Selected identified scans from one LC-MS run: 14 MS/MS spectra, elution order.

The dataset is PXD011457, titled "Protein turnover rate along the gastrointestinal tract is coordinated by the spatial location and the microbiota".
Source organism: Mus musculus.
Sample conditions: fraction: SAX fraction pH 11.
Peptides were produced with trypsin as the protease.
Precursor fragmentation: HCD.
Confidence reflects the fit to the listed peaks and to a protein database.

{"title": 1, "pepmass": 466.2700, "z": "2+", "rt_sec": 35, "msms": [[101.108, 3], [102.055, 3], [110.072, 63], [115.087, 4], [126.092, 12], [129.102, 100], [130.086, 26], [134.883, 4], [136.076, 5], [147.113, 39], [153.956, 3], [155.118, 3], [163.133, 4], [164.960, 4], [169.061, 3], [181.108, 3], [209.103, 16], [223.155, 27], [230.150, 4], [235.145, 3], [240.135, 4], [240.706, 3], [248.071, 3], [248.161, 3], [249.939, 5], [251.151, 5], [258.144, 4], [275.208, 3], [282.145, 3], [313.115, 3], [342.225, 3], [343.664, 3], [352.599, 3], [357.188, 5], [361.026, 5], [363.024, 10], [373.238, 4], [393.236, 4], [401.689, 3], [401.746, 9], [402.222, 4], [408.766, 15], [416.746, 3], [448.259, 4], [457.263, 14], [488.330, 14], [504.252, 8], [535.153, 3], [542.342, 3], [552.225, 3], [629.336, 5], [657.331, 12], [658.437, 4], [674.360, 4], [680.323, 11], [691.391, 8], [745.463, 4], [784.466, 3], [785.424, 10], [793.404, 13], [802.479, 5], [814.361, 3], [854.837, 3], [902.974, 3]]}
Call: EGSGLGRKK, probability 99%
Interpreted peaks: 147.113 y1, 275.208 y2, 488.330 y4, 658.437 y6, 745.463 y7, 373.238 y7(2+), 802.479 y8, 401.746 y8(2+), 657.331 b7, 785.424 b8, 129.102 y1-H2O, 130.086 y1-NH3, 393.236 y8-NH3(2+), 169.061 b2-H2O, 313.115 b4-H2O, 102.055 a1, 629.336 a7, 457.263 parent-H2O(2+), 240.135 int SGL-H2O, 258.144 int SGL, 342.225 int GRK, 101.108 imm. K

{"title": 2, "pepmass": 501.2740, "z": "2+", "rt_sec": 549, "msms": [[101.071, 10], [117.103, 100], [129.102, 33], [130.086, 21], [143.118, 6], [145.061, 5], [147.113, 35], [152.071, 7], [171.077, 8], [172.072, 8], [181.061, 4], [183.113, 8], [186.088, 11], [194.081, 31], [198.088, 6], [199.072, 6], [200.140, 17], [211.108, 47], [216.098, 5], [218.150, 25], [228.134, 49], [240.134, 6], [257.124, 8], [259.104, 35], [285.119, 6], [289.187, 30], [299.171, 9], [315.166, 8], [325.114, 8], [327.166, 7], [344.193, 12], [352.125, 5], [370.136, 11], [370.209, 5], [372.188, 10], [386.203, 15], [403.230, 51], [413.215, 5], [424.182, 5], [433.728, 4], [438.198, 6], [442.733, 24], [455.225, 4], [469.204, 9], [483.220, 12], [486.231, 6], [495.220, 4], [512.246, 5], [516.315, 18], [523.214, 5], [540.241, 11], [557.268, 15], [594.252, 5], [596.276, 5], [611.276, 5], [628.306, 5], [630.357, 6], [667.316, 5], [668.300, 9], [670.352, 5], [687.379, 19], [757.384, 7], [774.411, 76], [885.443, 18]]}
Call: VQSGNINAAK, probability 99%
Interpreted peaks: 147.113 y1, 218.150 y2, 289.187 y3, 403.230 y4, 516.315 y5, 630.357 y6, 687.379 y7, 344.193 y7(2+), 774.411 y8, 228.134 b2, 315.166 b3, 372.188 b4, 486.231 b5, 129.102 y1-H2O, 130.086 y1-NH3, 386.203 y4-NH3, 670.352 y7-NH3, 757.384 y8-NH3, 885.443 y9-NH3, 442.733 y9-H2O(2+), 211.108 b2-NH3, 469.204 b5-NH3, 200.140 a2, 145.061 int SG, 172.072 int GN, 186.088 int NA, 198.088 int QS-H2O, 216.098 int QS, 257.124 int NAA, 259.104 int SGN, 299.171 int INA, 370.209 int INAA, 413.215 int NINA, 101.071 imm. Q

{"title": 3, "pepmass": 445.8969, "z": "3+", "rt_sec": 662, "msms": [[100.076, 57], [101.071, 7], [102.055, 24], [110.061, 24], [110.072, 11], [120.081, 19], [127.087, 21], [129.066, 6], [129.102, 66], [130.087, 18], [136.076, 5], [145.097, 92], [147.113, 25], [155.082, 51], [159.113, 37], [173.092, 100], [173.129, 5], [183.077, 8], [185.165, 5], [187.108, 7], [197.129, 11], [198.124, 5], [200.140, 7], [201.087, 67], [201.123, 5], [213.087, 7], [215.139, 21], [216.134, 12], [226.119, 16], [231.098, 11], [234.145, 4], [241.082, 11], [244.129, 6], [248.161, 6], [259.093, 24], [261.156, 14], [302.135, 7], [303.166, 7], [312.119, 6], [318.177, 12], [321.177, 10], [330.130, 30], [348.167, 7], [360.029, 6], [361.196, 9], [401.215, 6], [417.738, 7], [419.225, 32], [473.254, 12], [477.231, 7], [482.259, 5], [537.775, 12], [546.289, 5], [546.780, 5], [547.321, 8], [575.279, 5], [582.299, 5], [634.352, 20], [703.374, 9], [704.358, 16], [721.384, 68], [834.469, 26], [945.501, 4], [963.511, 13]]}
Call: ATAEEISSKTGNK, probability 99%
Interpreted peaks: 147.113 y1, 261.156 y2, 318.177 y3, 419.225 y4, 547.321 y5, 634.352 y6, 721.384 y7, 361.196 y7(2+), 834.469 y8, 417.738 y8(2+), 963.511 y9, 482.259 y9(2+), 546.780 y10(2+), 582.299 y11(2+), 173.092 b2, 244.129 b3, 129.102 y1-H2O, 130.087 y1-NH3, 401.215 y4-H2O, 703.374 y7-H2O, 704.358 y7-NH3, 945.501 y9-H2O, 473.254 y9-H2O(2+), 537.775 y10-H2O(2+), 155.082 b2-H2O, 226.119 b3-H2O, 145.097 a2, 216.134 a3, 173.129 int IS-CO, 183.077 int AE-H2O, 201.087 int AE, 201.123 int IS, 231.098 int EE-CO, 241.082 int EE-H2O, 259.093 int EE, 302.135 int TAE, 303.166 int SSK, 312.119 int AEE-H2O, 330.130 int AEE, 102.055 imm. E

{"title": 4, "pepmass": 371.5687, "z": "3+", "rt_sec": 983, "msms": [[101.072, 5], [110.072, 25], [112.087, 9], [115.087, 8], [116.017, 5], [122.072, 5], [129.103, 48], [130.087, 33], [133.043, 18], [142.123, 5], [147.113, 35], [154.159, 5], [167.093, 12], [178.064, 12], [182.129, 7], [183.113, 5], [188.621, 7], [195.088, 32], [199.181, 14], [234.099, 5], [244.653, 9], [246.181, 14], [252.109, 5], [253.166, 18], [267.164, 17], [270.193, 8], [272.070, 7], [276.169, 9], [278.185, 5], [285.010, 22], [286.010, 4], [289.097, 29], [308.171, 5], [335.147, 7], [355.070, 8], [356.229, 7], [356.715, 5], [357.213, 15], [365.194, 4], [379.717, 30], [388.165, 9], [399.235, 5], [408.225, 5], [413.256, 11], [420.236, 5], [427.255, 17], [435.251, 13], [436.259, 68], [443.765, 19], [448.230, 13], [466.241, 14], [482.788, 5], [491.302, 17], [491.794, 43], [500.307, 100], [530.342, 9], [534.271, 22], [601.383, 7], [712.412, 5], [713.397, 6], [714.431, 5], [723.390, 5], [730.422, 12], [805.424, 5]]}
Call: LLREANRLK, probability 99%
Interpreted peaks: 147.113 y1, 530.342 y4, 601.383 y5, 730.422 y6, 443.765 y7(2+), 500.307 y8(2+), 427.255 b7(2+), 129.103 y1-H2O, 130.087 y1-NH3, 712.412 y6-H2O, 713.397 y6-NH3, 435.251 y7-NH3(2+), 491.302 y8-H2O(2+), 491.794 y8-NH3(2+), 199.181 a2, 399.235 int LRE, 112.087 imm. R-NH3
Looks chimeric with: LGHGTIC[+57.0215]QVK (3+, m/z 371.53): 246.181 y2, 308.171 b3, 365.194 b4, 466.241 b5, 534.271 y4, 805.424 y7

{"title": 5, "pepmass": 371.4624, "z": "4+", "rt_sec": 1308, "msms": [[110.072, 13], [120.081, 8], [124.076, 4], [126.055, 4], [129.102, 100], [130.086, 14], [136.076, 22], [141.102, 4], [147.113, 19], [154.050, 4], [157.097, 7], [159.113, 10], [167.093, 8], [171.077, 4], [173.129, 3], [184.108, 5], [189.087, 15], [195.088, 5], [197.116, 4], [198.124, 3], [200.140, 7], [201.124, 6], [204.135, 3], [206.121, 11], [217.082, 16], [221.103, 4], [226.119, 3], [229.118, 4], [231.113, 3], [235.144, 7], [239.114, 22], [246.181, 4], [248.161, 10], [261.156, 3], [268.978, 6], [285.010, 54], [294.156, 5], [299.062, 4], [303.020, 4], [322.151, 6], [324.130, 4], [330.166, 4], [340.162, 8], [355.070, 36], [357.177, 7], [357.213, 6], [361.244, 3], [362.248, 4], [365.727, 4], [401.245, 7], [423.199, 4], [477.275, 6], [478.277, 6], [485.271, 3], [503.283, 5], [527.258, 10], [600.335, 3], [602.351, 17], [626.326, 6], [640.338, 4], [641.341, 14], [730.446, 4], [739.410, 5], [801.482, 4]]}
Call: THTVGSVAKVEQVK, probability 99%
Interpreted peaks: 147.113 y1, 246.181 y2, 503.283 y4, 602.351 y5, 730.446 y6, 365.727 y6(2+), 801.482 y7, 401.245 y7(2+), 239.114 b2, 340.162 b3, 129.102 y1-H2O, 130.086 y1-NH3, 357.213 y3-NH3, 485.271 y4-H2O, 221.103 b2-H2O, 322.151 b3-H2O, 357.177 int VEQ, 110.072 imm. H

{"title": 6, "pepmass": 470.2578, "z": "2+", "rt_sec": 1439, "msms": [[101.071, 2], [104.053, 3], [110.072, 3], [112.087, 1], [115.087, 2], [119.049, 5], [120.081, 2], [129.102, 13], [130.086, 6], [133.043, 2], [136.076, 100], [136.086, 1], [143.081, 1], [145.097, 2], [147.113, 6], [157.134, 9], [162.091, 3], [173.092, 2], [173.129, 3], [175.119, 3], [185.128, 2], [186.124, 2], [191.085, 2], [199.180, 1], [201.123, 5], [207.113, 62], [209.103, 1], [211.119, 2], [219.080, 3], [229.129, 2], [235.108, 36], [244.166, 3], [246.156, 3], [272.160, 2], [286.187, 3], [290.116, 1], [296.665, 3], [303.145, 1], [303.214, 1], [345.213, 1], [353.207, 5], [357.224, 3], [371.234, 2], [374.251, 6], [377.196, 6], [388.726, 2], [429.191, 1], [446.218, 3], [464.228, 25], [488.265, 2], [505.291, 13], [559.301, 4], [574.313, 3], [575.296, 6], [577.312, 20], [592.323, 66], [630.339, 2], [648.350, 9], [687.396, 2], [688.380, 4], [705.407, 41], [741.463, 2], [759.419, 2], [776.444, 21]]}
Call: YAISMARK, probability 99%
Interpreted peaks: 147.113 y1, 303.214 y2, 374.251 y3, 505.291 y4, 592.323 y5, 296.665 y5(2+), 705.407 y6, 353.207 y6(2+), 776.444 y7, 388.726 y7(2+), 235.108 b2, 129.102 y1-H2O, 130.086 y1-NH3, 286.187 y2-NH3, 357.224 y3-NH3, 488.265 y4-NH3, 574.313 y5-H2O, 575.296 y5-NH3, 687.396 y6-H2O, 688.380 y6-NH3, 759.419 y7-NH3, 207.113 a2, 157.134 int AI-CO, 173.129 int IS-CO, 185.128 int AI, 191.085 int SM-CO, 201.123 int IS, 219.080 int SM, 272.160 int AIS, 290.116 int SMA, 446.218 int SMAR, 104.053 imm. M, 112.087 imm. R-NH3, 136.076 imm. Y

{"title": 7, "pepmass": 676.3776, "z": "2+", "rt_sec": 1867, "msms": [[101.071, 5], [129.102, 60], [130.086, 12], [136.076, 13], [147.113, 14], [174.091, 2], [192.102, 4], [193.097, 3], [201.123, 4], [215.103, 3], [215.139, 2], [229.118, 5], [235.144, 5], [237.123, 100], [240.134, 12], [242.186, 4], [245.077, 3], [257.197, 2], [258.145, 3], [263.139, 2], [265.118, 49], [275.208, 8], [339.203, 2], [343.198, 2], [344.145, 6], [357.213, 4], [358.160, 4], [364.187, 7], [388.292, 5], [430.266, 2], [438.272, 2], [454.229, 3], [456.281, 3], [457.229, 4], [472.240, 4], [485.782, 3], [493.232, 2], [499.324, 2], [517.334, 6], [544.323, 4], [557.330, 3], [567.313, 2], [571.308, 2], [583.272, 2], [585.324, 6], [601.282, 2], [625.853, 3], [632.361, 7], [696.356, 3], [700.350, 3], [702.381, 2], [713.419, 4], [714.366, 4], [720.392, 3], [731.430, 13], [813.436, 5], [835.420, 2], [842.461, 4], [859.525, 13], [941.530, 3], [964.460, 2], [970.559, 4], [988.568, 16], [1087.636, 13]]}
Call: TYVEKVDELKK, probability 99%
Interpreted peaks: 147.113 y1, 275.208 y2, 388.292 y3, 517.334 y4, 632.361 y5, 731.430 y6, 859.525 y7, 430.266 y7(2+), 988.568 y8, 1087.636 y9, 544.323 y9(2+), 625.853 y10(2+), 265.118 b2, 364.187 b3, 493.232 b4, 720.392 b6, 835.420 b7, 964.460 b8, 129.102 y1-H2O, 130.086 y1-NH3, 257.197 y2-H2O, 499.324 y4-H2O, 713.419 y6-H2O, 357.213 y6-H2O(2+), 970.559 y8-H2O, 485.782 y8-H2O(2+), 702.381 b6-H2O, 237.123 a2, 201.123 int VE-CO, 215.103 int VD, 229.118 int VE, 235.144 int YV-CO, 240.134 int EK-H2O, 242.186 int LK, 245.077 int DE, 258.145 int EK, 263.139 int YV, 343.198 int KVD, 344.145 int VDE, 358.160 int DEL, 456.281 int VEKV, 457.229 int VDEL, 472.240 int EKVD, 136.076 imm. Y

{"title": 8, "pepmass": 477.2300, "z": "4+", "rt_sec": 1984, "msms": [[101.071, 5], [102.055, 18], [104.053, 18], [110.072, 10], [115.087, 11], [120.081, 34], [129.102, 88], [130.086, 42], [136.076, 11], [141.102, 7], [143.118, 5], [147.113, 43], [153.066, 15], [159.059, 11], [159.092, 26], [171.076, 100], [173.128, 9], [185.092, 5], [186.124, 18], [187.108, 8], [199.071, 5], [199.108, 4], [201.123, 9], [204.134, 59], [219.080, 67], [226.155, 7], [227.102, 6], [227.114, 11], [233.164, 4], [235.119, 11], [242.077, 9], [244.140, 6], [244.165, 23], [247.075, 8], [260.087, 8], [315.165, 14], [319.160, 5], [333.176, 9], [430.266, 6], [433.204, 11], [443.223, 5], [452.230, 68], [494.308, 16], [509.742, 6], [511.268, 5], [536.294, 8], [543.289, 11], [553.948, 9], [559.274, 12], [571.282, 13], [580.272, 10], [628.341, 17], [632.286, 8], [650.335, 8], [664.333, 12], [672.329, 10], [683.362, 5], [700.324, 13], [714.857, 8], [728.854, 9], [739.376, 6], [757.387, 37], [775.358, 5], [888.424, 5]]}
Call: DMESRAVVDSRTPEEGK, probability 90%
Interpreted peaks: 147.113 y1, 204.134 y2, 333.176 y3, 559.274 y5, 452.230 y8(2+), 509.742 y9(2+), 553.948 y15(3+), 247.075 b2, 888.424 b8, 129.102 y1-H2O, 130.086 y1-NH3, 186.124 y2-H2O, 187.108 y2-NH3, 315.165 y3-H2O, 443.223 y8-H2O(2+), 757.387 y14-NH3(2+), 219.080 a2, 102.055 imm. E, 104.053 imm. M

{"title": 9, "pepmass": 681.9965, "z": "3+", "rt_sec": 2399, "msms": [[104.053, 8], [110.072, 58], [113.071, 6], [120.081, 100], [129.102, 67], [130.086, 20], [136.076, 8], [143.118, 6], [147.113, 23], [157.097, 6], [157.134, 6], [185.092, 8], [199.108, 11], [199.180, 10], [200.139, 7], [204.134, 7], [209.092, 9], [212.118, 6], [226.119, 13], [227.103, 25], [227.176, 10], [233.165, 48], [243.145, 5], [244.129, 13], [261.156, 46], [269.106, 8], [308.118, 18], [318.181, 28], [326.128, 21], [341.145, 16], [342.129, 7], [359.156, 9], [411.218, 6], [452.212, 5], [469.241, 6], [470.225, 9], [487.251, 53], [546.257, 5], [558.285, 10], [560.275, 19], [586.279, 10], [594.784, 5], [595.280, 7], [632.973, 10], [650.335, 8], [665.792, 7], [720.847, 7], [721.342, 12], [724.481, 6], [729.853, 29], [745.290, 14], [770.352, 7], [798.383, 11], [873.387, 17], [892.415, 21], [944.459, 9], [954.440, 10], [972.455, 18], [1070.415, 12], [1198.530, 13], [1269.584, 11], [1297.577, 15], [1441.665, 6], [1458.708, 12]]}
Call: FLGMHPC[+57.0215]ERSDKVPENK, probability 99%
Interpreted peaks: 147.113 y1, 487.251 y4, 244.129 y4(2+), 1458.708 y12, 729.853 y12(2+), 798.383 y13(2+), 595.280 y15(3+), 632.973 y16(3+), 261.156 b2, 318.181 b3, 586.279 b5, 665.792 b11(2+), 892.415 b15(2+), 129.102 y1-H2O, 130.086 y1-NH3, 243.145 y2-H2O, 469.241 y4-H2O, 470.225 y4-NH3, 1441.665 y12-NH3, 720.847 y12-H2O(2+), 721.342 y12-NH3(2+), 233.165 a2, 558.285 a5, 199.108 int PE-CO, 209.092 int PE-H2O, 227.103 int PE, 269.106 int MH, 326.128 int GMH, 341.145 int PEN, 745.290 int PC[+57.0215]ERSD, 104.053 imm. M, 110.072 imm. H, 120.081 imm. F

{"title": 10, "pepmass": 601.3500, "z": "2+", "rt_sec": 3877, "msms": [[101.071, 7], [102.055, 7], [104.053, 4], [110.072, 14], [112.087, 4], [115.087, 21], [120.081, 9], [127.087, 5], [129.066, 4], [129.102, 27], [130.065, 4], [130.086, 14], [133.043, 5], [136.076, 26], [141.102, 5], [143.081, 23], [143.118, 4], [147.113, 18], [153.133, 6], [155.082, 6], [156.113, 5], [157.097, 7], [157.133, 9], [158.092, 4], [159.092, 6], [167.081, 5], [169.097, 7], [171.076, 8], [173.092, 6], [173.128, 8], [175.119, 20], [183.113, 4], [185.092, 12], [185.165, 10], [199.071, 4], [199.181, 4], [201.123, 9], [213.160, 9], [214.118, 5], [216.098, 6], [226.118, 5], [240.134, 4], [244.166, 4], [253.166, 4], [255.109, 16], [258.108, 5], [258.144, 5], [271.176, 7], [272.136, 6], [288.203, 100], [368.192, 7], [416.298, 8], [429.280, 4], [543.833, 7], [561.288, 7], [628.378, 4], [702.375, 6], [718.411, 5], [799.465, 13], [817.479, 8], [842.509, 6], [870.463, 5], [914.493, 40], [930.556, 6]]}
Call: DRIVTITDLR, probability 99%
Interpreted peaks: 175.119 y1, 288.203 y2, 718.411 y6, 817.479 y7, 930.556 y8, 543.833 y9(2+), 272.136 b2, 799.465 b7, 914.493 b8, 158.092 y1-NH3, 271.176 y2-NH3, 255.109 b2-NH3, 368.192 b3-NH3, 112.087 imm. R-NH3

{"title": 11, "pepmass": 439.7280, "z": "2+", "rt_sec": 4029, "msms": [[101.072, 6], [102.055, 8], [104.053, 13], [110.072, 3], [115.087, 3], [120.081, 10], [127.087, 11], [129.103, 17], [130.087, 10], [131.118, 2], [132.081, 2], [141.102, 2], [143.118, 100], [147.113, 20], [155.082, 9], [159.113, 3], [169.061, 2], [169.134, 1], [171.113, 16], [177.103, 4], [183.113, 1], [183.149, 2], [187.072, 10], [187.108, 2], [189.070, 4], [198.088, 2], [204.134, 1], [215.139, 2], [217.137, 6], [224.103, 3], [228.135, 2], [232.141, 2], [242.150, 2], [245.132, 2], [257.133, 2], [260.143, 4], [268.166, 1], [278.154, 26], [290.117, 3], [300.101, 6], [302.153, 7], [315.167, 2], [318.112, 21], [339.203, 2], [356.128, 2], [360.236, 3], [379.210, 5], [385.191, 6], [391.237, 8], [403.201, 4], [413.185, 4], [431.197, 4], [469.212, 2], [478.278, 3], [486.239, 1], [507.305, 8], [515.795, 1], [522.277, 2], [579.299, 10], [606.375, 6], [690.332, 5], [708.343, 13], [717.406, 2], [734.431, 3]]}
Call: GLEGMIMK, probability 99%
Interpreted peaks: 147.113 y1, 278.154 y2, 391.237 y3, 522.277 y4, 579.299 y5, 708.343 y6, 171.113 b2, 129.103 y1-H2O, 130.087 y1-NH3, 260.143 y2-H2O, 690.332 y6-H2O, 143.118 a2, 169.061 int EG-H2O, 187.072 int EG, 189.070 int GM, 217.137 int MI-CO, 245.132 int MI, 300.101 int EGM-H2O, 302.153 int GMI, 318.112 int EGM, 431.197 int LEGM, 102.055 imm. E, 104.053 imm. M
Looks chimeric with: GPLQSVQVFGRK (3+, m/z 439.25): 155.082 b2, 268.166 b3, 360.236 y3, 507.305 y4, 606.375 y5, 734.431 y6

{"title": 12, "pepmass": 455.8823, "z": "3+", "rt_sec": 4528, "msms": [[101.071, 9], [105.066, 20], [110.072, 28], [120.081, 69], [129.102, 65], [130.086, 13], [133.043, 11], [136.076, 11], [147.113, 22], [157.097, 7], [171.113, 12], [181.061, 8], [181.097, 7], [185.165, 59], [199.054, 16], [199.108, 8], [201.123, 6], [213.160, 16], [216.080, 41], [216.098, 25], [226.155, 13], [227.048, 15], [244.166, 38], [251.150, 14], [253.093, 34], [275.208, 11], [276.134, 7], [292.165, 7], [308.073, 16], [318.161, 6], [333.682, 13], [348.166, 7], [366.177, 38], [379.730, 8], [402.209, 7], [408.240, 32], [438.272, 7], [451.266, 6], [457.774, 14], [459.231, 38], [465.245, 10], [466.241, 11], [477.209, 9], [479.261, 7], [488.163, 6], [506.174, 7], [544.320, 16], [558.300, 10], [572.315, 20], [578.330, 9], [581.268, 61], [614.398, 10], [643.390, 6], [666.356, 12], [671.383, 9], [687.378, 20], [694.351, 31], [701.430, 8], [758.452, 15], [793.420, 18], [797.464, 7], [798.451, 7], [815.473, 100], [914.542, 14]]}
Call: C[+57.0215]M[+15.9949]PTFQFYKK, probability 90%
Interpreted peaks: 147.113 y1, 275.208 y2, 438.272 y3, 308.073 b2, 506.174 b4, 129.102 y1-H2O, 130.086 y1-NH3, 488.163 b4-H2O, 133.043 a1, 101.071 imm. Q, 120.081 imm. F, 136.076 imm. Y
Looks chimeric with: SQIHDIVLVGGSTRIPK (4+, m/z 455.77): 216.098 b2, 244.166 y2, 466.241 b4, 581.268 b5, 614.398 y5, 694.351 b6, 701.430 y6, 758.452 y7, 793.420 b7, 815.473 y8, 914.542 y9

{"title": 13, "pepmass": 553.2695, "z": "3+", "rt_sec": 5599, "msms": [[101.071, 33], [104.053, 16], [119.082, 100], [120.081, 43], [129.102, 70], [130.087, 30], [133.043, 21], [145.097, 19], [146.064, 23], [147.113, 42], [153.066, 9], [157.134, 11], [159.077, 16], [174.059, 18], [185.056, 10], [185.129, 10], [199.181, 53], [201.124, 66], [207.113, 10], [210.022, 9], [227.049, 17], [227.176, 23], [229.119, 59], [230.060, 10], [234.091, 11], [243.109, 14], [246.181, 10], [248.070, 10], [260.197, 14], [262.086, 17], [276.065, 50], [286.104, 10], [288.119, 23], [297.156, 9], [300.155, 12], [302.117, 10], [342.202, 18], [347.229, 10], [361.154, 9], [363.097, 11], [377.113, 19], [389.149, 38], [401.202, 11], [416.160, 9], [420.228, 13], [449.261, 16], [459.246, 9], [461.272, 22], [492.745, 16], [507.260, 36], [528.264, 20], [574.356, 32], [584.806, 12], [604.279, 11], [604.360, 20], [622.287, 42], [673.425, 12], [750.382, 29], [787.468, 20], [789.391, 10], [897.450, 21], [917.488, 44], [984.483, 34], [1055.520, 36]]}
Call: TC[+57.0215]DLLASFKDSC[+57.0215]LK, probability 99%
Interpreted peaks: 147.113 y1, 260.197 y2, 420.228 y3, 507.260 y4, 622.287 y5, 750.382 y6, 897.450 y7, 984.483 y8, 492.745 y8(2+), 1055.520 y9, 528.264 y9(2+), 584.806 y10(2+), 262.086 b2, 377.113 b3, 129.102 y1-H2O, 130.087 y1-NH3, 604.279 y5-H2O, 234.091 a2, 342.202 int DLL, 361.154 int SC[+57.0215]L, 363.097 int DSC[+57.0215], 389.149 int C[+57.0215]DL, 120.081 imm. F, 133.043 imm. C(cam)

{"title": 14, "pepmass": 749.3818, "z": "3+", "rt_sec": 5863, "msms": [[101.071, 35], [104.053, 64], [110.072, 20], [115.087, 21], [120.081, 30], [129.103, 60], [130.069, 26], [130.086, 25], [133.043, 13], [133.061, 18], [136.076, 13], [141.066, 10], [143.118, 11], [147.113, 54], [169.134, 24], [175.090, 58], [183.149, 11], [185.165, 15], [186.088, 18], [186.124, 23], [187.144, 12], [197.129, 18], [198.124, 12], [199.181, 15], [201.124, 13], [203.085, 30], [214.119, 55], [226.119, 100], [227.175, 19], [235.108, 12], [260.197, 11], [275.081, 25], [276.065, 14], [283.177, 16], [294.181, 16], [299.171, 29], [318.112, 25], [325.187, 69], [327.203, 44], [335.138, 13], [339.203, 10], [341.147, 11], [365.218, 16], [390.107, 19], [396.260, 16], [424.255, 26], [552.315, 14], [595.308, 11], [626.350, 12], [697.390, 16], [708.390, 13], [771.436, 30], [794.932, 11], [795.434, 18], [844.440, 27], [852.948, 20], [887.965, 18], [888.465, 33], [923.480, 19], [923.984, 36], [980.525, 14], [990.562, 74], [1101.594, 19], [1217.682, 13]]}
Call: MADC[+57.0215]GGLPQVVQPGKLTEAFK, probability 99%
Interpreted peaks: 147.113 y1, 294.181 y2, 365.218 y3, 595.308 y5, 708.390 y6, 990.562 y9, 1217.682 y11, 771.436 y14(2+), 203.085 b2, 318.112 b3, 129.103 y1-H2O, 130.086 y1-NH3, 1101.594 y10-NH3, 175.090 a2, 275.081 int C[+57.0215]GG, 283.177 int PGK, 325.187 int PQV, 327.203 int QVV, 339.203 int LPQ, 390.107 int DC[+57.0215]GG, 396.260 int PGKL, 424.255 int PQVV, 552.315 int PQVVQ, 626.350 int PGKLTE, 101.071 imm. Q, 104.053 imm. M, 120.081 imm. F, 133.043 imm. C(cam)